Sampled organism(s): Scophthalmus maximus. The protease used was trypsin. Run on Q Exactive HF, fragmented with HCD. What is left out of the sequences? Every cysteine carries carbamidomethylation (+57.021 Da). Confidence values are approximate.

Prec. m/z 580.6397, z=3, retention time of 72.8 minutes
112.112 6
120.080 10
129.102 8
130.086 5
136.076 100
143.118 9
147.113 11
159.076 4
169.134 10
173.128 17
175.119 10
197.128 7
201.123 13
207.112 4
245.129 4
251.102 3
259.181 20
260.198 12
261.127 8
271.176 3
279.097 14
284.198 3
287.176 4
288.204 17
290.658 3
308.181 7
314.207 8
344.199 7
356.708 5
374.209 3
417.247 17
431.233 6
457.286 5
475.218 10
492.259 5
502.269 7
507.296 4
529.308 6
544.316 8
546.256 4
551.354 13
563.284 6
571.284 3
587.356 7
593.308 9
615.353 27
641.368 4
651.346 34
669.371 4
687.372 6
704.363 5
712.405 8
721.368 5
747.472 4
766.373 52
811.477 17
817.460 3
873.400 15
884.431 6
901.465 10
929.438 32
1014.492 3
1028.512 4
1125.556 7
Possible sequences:
- GLLM[Oxidation]LAPVYDAYELR - secure
Calculated monoisotopic mass: 1738.8964 Da
Precursor error: +0.5 ppm
Cleavages seen: 12 of 14
Observed mass: 1738.897 Da
Order taken from the database: G1-L3
Matched peaks:
| m/z | ion |
|---|---|
| 175.119 | y1+ +R |
| 288.204 | y2+ +L |
| 417.247 | y3+ +E |
| 290.658 | y4++ +Y |
| 651.346 | y5+ +A |
| 766.373 | y6+ +D |
| 929.438 | y7+ +Y |
| 1028.512 | y8+ +V |
| 1125.556 | y9+ +P |
| 563.284 | y9++ |
| 284.198 | b3+ +GLL |
| 431.233 | b4+ +M[Oxidation] |
| 544.316 | b5+ +L |
| 615.353 | b6+ +A |
| 712.405 | b7+ +P |
| 811.477 | b8+ +V |
| 271.176 | y2-NH3+ |
| 551.354 | b6-CH4SO+ |
| 747.472 | b8-CH4SO+ |
| 143.118 | a2+ |
| 587.356 | a6+ |
| 169.134 | int PV-CO |
| 197.128 | int PV |
| 251.102 | int YD-CO |
| 261.127 | int LM[Oxidation] |
| 279.097 | int YD |
| 374.209 | int LLM[Oxidation] |
| 475.218 | int PVYD |
| 546.256 | int PVYDA |
| 136.076 | immonium Y |